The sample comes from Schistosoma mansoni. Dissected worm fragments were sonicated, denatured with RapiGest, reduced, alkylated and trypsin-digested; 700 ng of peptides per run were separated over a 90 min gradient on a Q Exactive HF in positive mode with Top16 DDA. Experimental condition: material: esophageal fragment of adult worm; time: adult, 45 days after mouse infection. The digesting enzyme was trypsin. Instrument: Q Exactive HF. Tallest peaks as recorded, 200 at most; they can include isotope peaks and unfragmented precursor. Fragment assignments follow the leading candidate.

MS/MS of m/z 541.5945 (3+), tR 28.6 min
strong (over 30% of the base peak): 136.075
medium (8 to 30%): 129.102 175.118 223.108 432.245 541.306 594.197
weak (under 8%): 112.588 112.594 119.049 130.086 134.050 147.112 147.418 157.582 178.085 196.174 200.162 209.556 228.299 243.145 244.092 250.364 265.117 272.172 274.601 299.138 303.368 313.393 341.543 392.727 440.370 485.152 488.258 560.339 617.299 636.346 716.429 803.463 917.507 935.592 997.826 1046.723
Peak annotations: 129.102 [y(1)-H2O]; 130.086 [y(1)-NH3]; 136.075 [imm Y]; 147.112 [y(1)]; 223.108 [a(2)]; 244.092 [internal EN]; 432.245 [y(4)]; 560.339 [y(5)]; 716.429 [y(7)]; 803.463 [y(8)]; 917.507 [y(9)]
Candidates, best first:
  YSYYENSGVKPSTK, probability 0.90
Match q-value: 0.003